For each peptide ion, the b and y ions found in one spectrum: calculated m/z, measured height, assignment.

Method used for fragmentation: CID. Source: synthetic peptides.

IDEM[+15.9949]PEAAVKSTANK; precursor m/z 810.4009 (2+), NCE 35
229.12;5 b2+,
261.16;14 y2+,
332.19;17 y3+,
358.16;65 b3+,
374.22;39 y7++,
433.24;39 y4+,
445.26;16 y9++,
505.20;147 b4+,
509.78;16 y10++,
520.27;123 y5+,
550.77;6 b10++,
558.31;148 y11++,
594.28;11 b11++,
602.25;17 b5+,
631.82;175 y12++,
648.37;219 y6+,
680.33;13 b13++,
696.35;513 y13++,
731.29;49 b6+,
737.35;55 b14++,
747.44;166 y7+,
753.86;181 y14++,
802.33;339 b7+,
818.47;110 y8+,
873.37;54 b8+,
889.51;166 y9+,
972.43;101 b9+,
1018.55;49 y10+,
1100.53;20 b10+,
1115.61;999 y11+,
1187.56;22 b11+,
1262.64;14 y12+,
1288.61;22 b12+,
1359.65;36 b13+,
1391.68;7 y13+,
1473.69;38 b14+,
1506.71;1 y14+

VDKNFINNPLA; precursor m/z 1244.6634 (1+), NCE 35
414.23;11 y4+,
457.24;34 b4+,
528.28;28 y5+,
604.31;67 b5+,
641.36;66 y6+,
717.39;341 b6+,
788.43;109 y7+,
831.44;322 b7+,
902.47;102 y8+,
945.48;999 b8+,
1030.57;577 y9+,
1042.53;157 b9+,
1145.59;34 y10+,
1155.62;800 b10+

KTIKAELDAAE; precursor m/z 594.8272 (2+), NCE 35
219.10;110 y2+,
230.15;24 b2+,
290.13;47 y3+,
336.21;4 b6++,
343.23;111 b3+,
392.75;14 b7++,
405.16;34 y4+,
423.71;7 y8++,
450.26;105 b8++,
471.33;158 b4+,
480.26;8 y9++,
485.78;193 b9++,
518.25;63 y5+,
521.30;999 b10++,
530.78;76 y10++,
647.29;30 y6+,
671.41;137 b6+,
718.33;52 y7+,
784.49;180 b7+,
846.42;78 y8+,
899.52;233 b8+,
959.50;93 y9+,
970.56;283 b9+,
1041.59;223 b10+,
1060.55;298 y10+

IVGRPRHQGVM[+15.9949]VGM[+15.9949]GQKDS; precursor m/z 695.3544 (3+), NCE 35
213.16;5 b2+,
221.08;7 y2+,
239.12;9 y4++,
262.17;6 b5++,
270.18;2 b3+,
340.22;17 b6++,
341.15;3 y6++,
349.17;97 y3+,
369.66;2 y7++,
408.75;28 b7++,
419.19;2 y8++,
426.28;40 b4+,
472.78;30 b8++,
477.23;10 y4+,
501.29;12 b9++,
523.34;7 b5+,
534.25;36 y5+,
542.24;55 y10++,
550.83;64 b10++,
570.75;13 y11++,
624.34;140 b11++,
673.88;122 b12++,
679.44;36 b6+,
681.29;19 y6+,
702.39;102 b13++,
703.31;21 y13++,
738.31;41 y7+,
775.91;143 b14++,
781.36;32 y14++,
804.42;417 b15++,
816.50;7 b7+,
829.89;40 y15++,
837.38;501 y8+,
868.45;999 b16++,
907.94;3 y16++,
932.49;94 b17++,
936.45;45 y17++,
944.55;2 b8+,
984.41;13 y9+,
985.99;7 y18++,
990.01;6 b18++,
1001.58;2 b9+,
1083.48;2 y10+,
1100.64;3 b10+,
1140.50;10 y11+,
1247.68;1 b11+,
1268.56;2 y12+,
1405.62;3 y13+

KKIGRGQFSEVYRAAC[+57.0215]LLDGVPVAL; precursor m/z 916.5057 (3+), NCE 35
257.20;1 b2+,
292.21;1 b5++,
302.21;2 y3+,
370.28;2 b3+,
399.26;298 y4+,
427.30;2 b4+,
458.28;5 b8++,
498.33;8 y5+,
555.35;18 y6+,
566.32;5 b10++,
583.40;7 b5+,
615.85;8 b11++,
640.43;4 b6+,
670.38;19 y7+,
697.38;13 b12++,
759.41;13 y14++,
768.48;44 b7+,
775.43;45 b13++,
808.95;4 y15++,
846.47;112 b15++,
873.47;999 y16++,
896.55;19 y9+,
916.98;2 y17++,
926.49;14 b16++,
983.03;81 b17++,
1002.58;4 b9+,
1039.57;195 b18++,
1054.55;7 y19++,
1056.58;17 y10+,
1097.08;417 b19++,
1125.59;151 b20++,
1127.61;6 y11+,
1131.63;6 b10+,
1161.11;134 y21++,
1198.65;7 y12+,
1223.65;12 b22++,
1230.70;7 b11+,
1246.16;18 y23++,
1273.19;110 b23++,
1308.71;39 b24++,
1310.21;18 y24++,
1354.75;3 y13+,
1393.76;2 b12+,
1517.81;1 y14+,
1616.88;1 y15+,
1620.90;1 b14+,
1691.93;1 b15+,
1745.93;1 y16+,
1832.96;1 y17+

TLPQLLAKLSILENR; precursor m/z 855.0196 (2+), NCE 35
289.16;23 y2+,
312.19;2 b3+,
418.20;16 y3+,
433.28;2 b8++,
440.25;3 b4+,
486.80;3 y8++,
522.31;3 y9++,
531.29;33 y4+,
533.34;2 b10++,
553.33;17 b5+,
635.40;16 y11++,
644.37;28 y5+,
646.42;2 b12++,
666.42;19 b6+,
699.43;18 y12++,
731.40;138 y6+,
737.46;19 b7+,
747.95;999 y13++,
804.50;10 y14++,
844.49;107 y7+,
865.55;5 b8+,
972.58;100 y8+,
978.63;56 b9+,
1043.62;139 y9+,
1065.67;15 b10+,
1156.70;86 y10+,
1178.75;7 b11+,
1269.79;33 y11+,
1291.83;10 b12+,
1397.85;9 y12+,
1420.88;12 b13+,
1494.90;26 y13+,
1534.92;5 b14+

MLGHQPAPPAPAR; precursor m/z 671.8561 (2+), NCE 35
245.13;1 b2+,
246.16;1 y2+,
302.15;1 b3+,
332.67;1 b6++,
340.20;2 y7++,
343.21;41 y3+,
368.18;1 b7++,
414.25;5 y4+,
439.21;81 b4+,
452.75;8 y9++,
465.24;2 b9++,
500.76;1 b10++,
511.30;20 y5+,
521.28;37 y10++,
549.79;87 y11++,
567.27;489 b5+,
584.80;1 b12++,
606.34;19 y12++,
608.35;274 y6+,
664.32;40 b6+,
679.39;24 y7+,
735.36;159 b7+,
776.44;999 y8+,
832.41;10 b8+,
904.50;175 y9+,
929.47;3 b9+,
1000.50;48 b10+,
1041.56;3 y10+,
1097.56;1 b11+,
1098.58;17 y11+,
1168.59;14 b12+,
1211.66;1 y12+

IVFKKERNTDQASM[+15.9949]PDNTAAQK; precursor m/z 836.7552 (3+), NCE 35
259.65;4 y5++,
275.17;45 y2+,
346.21;91 y3+,
360.23;50 b3+,
373.23;17 b6++,
417.25;69 y4+,
422.71;62 y8++,
451.28;20 b7++,
488.32;35 b4+,
496.23;80 y9++,
508.31;50 b8++,
518.29;62 y5+,
539.75;12 y10++,
575.26;18 y11++,
616.34;999 b10++,
616.42;999 b5+,
632.34;376 y6+,
639.29;26 y12++,
680.37;260 b11++,
715.89;904 b12++,
745.46;118 b6+,
747.33;83 y14++,
747.36;83 y7+,
759.41;522 b13++,
804.35;759 y15++,
844.42;830 y8+,
881.45;23 b15++,
882.40;147 y16++,
901.56;23 b7+,
938.96;399 b16++,
946.92;276 y17++,
991.45;210 y9+,
995.99;117 b17++,
1010.97;692 y18++,
1015.60;94 b8+,
1046.51;60 b18++,
1075.02;204 y19++,
1078.48;407 y10+,
1082.03;235 b19++,
1116.65;193 b9+,
1117.55;501 b20++,
1148.55;236 y20++,
1149.52;508 y11+,
1181.58;347 b21++,
1198.09;40 y21++,
1231.68;142 b10+,
1277.58;209 y12+,
1359.74;33 b11+,
1430.78;50 b12+,
1493.65;4 y14+,
1517.81;30 b13+,
1607.70;13 y15+,
1664.84;12 b14+,
1763.80;4 y16+,
1876.92;6 b16+

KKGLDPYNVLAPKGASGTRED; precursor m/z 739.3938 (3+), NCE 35
214.15;1 b4++,
257.20;19 b2+,
260.62;1 y4++,
263.09;1 y2+,
289.13;1 y5++,
314.22;3 b3+,
320.19;1 b6++,
368.17;4 y7++,
419.19;5 y3+,
427.30;21 b4+,
458.75;15 b8++,
460.73;27 y9++,
508.28;41 b9++,
520.24;7 y4+,
542.33;215 b5+,
544.77;62 y11++,
577.26;32 y5+,
600.34;89 b11++,
601.31;38 y12++,
639.38;11 b6+,
648.87;14 b12++,
650.85;15 y13++,
664.29;82 y6+,
707.87;161 y14++,
712.92;35 b13++,
741.43;2 b14++,
776.95;22 b15++,
789.40;10 y15++,
792.35;245 y8+,
802.45;12 b7+,
820.46;11 b16++,
837.93;999 y16++,
848.97;3 b17++,
895.44;150 y17++,
899.50;11 b18++,
916.49;21 b8+,
920.44;41 y9+,
951.98;48 y18++,
977.55;10 b19++,
980.49;585 y19++,
1015.56;29 b9+,
1017.50;382 y10+,
1044.54;151 y20++,
1088.53;99 y11+,
1128.64;42 b10+,
1199.68;163 b11+,
1201.62;89 y12+,
1296.73;3 b12+,
1300.69;7 y13+,
1414.73;4 y14+,
1424.83;1 b13+,
1577.79;1 y15+,
1674.84;6 y16+

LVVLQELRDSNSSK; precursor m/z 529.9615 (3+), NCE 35
213.16;548 b2+,
218.11;1 y4++,
234.14;5 y2+,
261.63;7 y5++,
312.23;126 b3+,
319.14;2 y6++,
321.18;5 y3+,
397.19;67 y7++,
425.31;48 b4+,
435.22;12 y4+,
453.74;94 y8++,
476.30;44 b8++,
518.26;124 y9++,
522.25;23 y5+,
553.37;13 b5+,
577.33;7 b10++,
582.29;456 y10++,
634.35;5 b11++,
637.28;48 y6+,
638.83;999 y11++,
677.87;5 b12++,
682.41;30 b6+,
721.39;3 b13++,
737.90;247 y13++,
793.38;1 y7+,
795.50;14 b7+,
906.46;2 y8+,
951.60;1 b8+,
1035.51;1 y9+,
1066.63;1 b9+,
1163.57;1 y10+

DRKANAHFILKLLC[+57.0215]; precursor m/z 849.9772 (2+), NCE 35
272.14;5 b2+,
292.13;15 y2+,
397.21;7 b7++,
400.23;9 b3+,
405.22;13 y3+,
453.78;16 y7++,
470.74;10 b8++,
471.27;16 b4+,
522.31;2 y8++,
527.28;100 b9++,
533.31;61 y4+,
583.83;180 b10++,
585.31;21 b5+,
646.40;100 y5+,
647.87;146 b11++,
650.37;4 y11++,
656.35;28 b6+,
704.41;481 b12++,
714.41;10 y12++,
759.48;46 y6+,
760.96;999 b13++,
792.46;290 y13++,
793.41;104 b7+,
906.55;40 y7+,
940.47;73 b8+,
1043.61;21 y8+,
1053.56;135 b9+,
1114.64;10 y9+,
1166.64;120 b10+,
1228.69;9 y10+,
1294.74;68 b11+,
1299.72;7 y11+,
1407.82;17 b12+,
1427.82;8 y12+,
1520.91;6 b13+

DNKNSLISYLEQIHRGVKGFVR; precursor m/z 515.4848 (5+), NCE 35
175.12;21 y1+,
211.13;8 y3++,
230.08;33 b2+,
236.61;1 b4++,
239.64;5 y4++,
254.83;7 y7+++,
274.19;13 y2+,
280.13;55 b5++,
303.69;5 y5++,
306.86;12 y8+++,
336.67;317 b6++,
352.55;37 y9+++,
353.22;26 y6++,
358.17;25 b3+,
381.73;15 y7++,
390.24;13 y10+++,
393.21;194 b7++,
421.26;12 y3+,
432.93;163 y11+++,
436.73;112 b8++,
459.79;54 y8++,
472.22;143 b4+,
475.94;3 y12+++,
478.28;93 y4+,
518.26;3 b9++,
528.31;100 y9++,
559.25;249 b5+,
574.80;45 b10++,
604.65;33 b15+++,
606.37;52 y5+,
639.32;24 b11++,
648.89;150 y11++,
656.68;100 b17+++,
672.33;999 b6+,
672.39;999 y17+++,
701.40;38 y18+++,
703.35;13 b12++,
705.44;22 y6+,
713.41;59 y12++,
739.41;10 y19+++,
762.46;14 y7+,
767.41;27 b20+++,
769.95;27 y13++,
785.42;187 b7+,
800.43;4 b21+++,
820.13;2 y21+++,
828.42;6 b14++,
851.48;6 y14++,
872.45;22 b8+,
895.00;8 y15++,
906.47;7 b15++,
918.56;1 y8+,
934.98;2 b16++,
984.52;4 b17++,
1035.51;20 b9+,
1051.60;2 y18++,
1148.59;1 b10+,
1405.70;1 b12+